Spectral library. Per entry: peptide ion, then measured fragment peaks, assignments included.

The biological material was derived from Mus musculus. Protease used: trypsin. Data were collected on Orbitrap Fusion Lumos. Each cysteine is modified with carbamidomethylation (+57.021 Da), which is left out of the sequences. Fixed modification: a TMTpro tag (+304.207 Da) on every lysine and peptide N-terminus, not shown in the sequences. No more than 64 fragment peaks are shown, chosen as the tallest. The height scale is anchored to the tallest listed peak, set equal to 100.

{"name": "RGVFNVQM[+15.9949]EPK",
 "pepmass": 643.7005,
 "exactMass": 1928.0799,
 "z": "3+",
 "ions": [[110.071, 29], [120.080, 14, "F immonium"], [136.075, 14], [175.118, 17], [230.170, 43], [232.176, 11], [274.689, 20, "y2²⁺"], [295.207, 9], [305.214, 31, "whole tag"], [323.224, 24], [368.742, 8], [375.226, 8], [388.238, 9], [388.287, 15], [392.248, 33], [451.319, 85, "y1"], [463.283, 25], [489.295, 14, "b6²⁺"], [497.809, 9], [546.356, 8], [548.372, 100, "y2"], [564.403, 11], [600.378, 23, "b3-NH3"], [614.382, 22], [634.860, 14], [659.405, 13, "y3-H2O"], [668.394, 11], [673.419, 14], [747.445, 9, "b4-NH3"], [760.451, 15, "y4-CH4SO"], [824.518, 24], [850.520, 22, "a5"], [852.980, 9], [861.488, 27, "b5-NH3"], [878.515, 69, "b5"], [882.474, 14], [910.470, 8], [949.589, 90, "a6"], [977.584, 14, "b6"], [1066.570, 27], [1077.647, 45, "a7"], [1105.642, 74, "b7"], [1113.591, 23], [1126.657, 17], [1129.669, 10], [1130.588, 11], [1131.674, 35], [1160.685, 10], [1188.680, 32, "b8-CH4SO"], [1221.689, 17], [1252.678, 9, "b8"], [1286.796, 30], [1289.725, 45], [1317.720, 42, "b9-CH4SO"], [1533.814, 10], [1544.820, 11], [1548.828, 11], [1550.833, 10], [1551.838, 21], [1554.846, 14], [1689.938, 8], [1707.962, 51], [1771.966, 8], [1865.083, 21]]}
Reliability: 99%